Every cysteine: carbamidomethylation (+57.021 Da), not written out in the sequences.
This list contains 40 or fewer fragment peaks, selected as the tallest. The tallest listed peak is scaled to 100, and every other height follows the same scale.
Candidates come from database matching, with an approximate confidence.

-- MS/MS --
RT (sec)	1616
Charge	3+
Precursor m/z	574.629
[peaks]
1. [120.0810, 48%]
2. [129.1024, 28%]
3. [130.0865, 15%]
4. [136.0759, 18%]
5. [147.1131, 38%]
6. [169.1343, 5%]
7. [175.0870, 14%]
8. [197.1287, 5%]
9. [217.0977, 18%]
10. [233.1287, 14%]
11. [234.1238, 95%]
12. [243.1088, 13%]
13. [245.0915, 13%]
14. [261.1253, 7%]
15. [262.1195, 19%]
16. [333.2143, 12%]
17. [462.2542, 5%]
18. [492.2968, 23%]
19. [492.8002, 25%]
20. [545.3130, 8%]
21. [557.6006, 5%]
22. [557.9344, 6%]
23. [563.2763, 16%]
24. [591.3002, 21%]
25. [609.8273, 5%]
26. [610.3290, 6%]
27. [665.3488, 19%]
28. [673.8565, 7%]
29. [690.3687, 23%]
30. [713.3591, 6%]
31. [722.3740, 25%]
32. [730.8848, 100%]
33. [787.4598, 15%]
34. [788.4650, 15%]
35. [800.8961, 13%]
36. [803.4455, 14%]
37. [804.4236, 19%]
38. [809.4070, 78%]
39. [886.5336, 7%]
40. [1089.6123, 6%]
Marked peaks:
147.1131,y1
333.2143,y3
462.2542,y4
591.3002,y5
690.3687,y6
803.4455,y7
1089.6123,y10
545.3130,y10(2+)
673.8565,y12(2+)
730.8848,y13(2+)
804.4236,y14(2+)
262.1195,b2
129.1024,y1-H2O
130.0865,y1-NH3
665.3488,y12-NH3(2+)
722.3740,y13-NH3(2+)
245.0915,b2-NH3
234.1238,a2
243.1088,int. NQ
120.0810,Imm-F
First choice: NFNQEGTKLVEESVK
Est. probability: 0.99
Modifications: none
Formula: C74H120N20O27
Matched intensity: 64%
Source protein: Kinesin-like protein KIF11 (KIF11, P52732)
Measured neutral mass: 1720.865 Da
Order not fixed by the main ion series: Q4-E5, G6-K8, S13-V14

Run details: Sample: Homo sapiens. Sample details: strain: HEK293; material: cells; extract: anti-FLAG immunoprecipitate; treatment: siRNA targeting FIH. Digest: trypsin. Fragmentation type: HCD.